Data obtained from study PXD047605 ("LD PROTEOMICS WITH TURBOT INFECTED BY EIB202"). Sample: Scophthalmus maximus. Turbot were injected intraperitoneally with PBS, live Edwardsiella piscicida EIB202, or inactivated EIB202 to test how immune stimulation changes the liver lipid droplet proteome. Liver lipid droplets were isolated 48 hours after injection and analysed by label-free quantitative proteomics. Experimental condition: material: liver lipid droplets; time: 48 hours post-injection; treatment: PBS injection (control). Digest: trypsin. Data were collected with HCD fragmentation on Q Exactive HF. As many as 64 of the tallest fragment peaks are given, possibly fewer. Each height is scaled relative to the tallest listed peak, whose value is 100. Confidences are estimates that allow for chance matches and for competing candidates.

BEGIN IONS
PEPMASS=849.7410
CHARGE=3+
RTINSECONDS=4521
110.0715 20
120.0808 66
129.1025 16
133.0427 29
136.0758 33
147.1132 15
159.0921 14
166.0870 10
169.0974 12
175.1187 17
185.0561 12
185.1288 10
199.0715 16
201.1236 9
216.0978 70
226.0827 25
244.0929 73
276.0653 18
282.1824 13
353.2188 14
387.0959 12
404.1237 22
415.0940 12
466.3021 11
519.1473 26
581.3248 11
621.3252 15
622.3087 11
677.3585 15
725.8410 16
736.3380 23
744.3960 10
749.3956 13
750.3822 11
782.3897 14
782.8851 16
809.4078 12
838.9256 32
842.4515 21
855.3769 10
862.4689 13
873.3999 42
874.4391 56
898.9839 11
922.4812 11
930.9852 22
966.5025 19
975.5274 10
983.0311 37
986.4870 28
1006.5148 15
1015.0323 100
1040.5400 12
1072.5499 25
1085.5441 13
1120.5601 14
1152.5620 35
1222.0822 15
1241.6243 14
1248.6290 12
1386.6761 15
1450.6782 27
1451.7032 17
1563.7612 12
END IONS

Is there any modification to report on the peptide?
Yes. The peptide carries the following: carbamidomethylation on C3 and oxidation on M21.

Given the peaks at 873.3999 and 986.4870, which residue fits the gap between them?
The observed gap, 113.0871, agrees with the residue mass of leucine or isoleucine (L/I), 113.0841.

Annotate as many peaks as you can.
175.1187: y1+ +R; 736.3380: y6+; 873.3999: y7+ +H; 986.4870: y8+ +L; 1085.5441: y9+ +V; 1248.6290: y10+ +Y; 1450.6782: y12+ +SD; 725.8410: y12++; 1563.7612: y13+ +L; 782.3897: y13++; 838.9256: y14++ +L; 874.4391: y15++ +A; 930.9852: y16++ +L; 966.5025: y17++ +A; 1015.0323: y18++ +P; 1072.5499: y19++ +D; 1152.5620: y20++ +C[Carbamidomethyl]; 244.0929: b2+ +NE; 404.1237: b3+ +C[Carbamidomethyl]; 519.1473: b4+ +D; 1386.6761: y12-CH4SO+; 750.3822: y13-CH4SO++; 898.9839: y16-CH4SO++; 922.4812: y16-NH3++; 983.0311: y18-CH4SO++; 1006.5148: y18-NH3++; 1040.5400: y19-CH4SO++; 1120.5601: y20-CH4SO++; 226.0827: b2-H2O+; 387.0959: b3-NH3+; 216.0978: a2+; 169.0974: internal-PA; 185.1288: internal-AL; 201.1236: internal-LS; 276.0653: internal-C[Carbamidomethyl]D; 282.1824: internal-PAL; 353.2188: internal-PALA; 466.3021: internal-PALAL; 110.0715: H immonium; 133.0427: C(cam) immonium; 136.0758: Y immonium; 782.8851: y13++ 13C

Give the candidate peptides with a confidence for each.
* NEC[Carbamidomethyl]DPALALLSDYVLHNSNVM[Oxidation]R - 0.99